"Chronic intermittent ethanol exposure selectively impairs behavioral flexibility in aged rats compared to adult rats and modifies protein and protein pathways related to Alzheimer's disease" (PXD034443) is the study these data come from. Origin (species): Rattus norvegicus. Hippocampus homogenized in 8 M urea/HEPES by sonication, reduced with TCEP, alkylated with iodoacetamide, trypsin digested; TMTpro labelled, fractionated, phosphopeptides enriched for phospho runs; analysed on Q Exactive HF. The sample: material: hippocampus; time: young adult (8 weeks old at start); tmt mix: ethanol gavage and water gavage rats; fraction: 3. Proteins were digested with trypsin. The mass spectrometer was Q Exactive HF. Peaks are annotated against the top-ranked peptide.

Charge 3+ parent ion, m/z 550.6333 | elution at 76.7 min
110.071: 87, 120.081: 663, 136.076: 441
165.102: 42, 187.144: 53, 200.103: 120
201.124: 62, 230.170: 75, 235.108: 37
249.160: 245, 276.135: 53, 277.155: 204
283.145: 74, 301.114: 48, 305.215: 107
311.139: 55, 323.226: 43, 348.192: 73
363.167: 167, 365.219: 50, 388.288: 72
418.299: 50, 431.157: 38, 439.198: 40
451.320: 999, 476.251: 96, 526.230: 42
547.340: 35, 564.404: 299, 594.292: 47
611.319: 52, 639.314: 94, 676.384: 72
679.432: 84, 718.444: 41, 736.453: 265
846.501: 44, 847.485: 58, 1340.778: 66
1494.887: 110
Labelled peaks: y1 +K(+304.21) = 451.320; y2 +L = 564.404; y3 +D = 679.432; y4 +G = 736.453; b2 +LY = 277.155; b3 +A = 348.192; b4 +Q = 476.251; b5 +Y = 639.314; y4-H2O = 718.444; y5-H2O = 846.501; y5-NH3 = 847.485; a2 = 249.160; a5 = 611.319; AQ internal = 200.103; YA internal = 235.108; FQ internal = 276.135; YF-CO internal = 283.145; QGD internal = 301.114; YF internal = 311.139; YAQ internal = 363.167; QYF internal = 439.198; YAQY internal = 526.230; imm F = 120.081; imm Y = 136.076; intact tag = 305.215
Leading candidate: LYAQYFQGDLK(+304.21)
Conf.: 99%
Modifications: a TMTpro tag on K11 | Molecular formula: C72[13C]7H117N15[15N]2O21 | Matched intensity: 83% | Backbone bonds with an ion: 8 of 10 | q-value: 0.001 | Protein match: [Pyruvate dehydrogenase (acetyl-transferring)] kinase isozyme 1, mitochondrial (Pdk1, Q63065) | Residues: 362-372 | Organism: Rattus norvegicus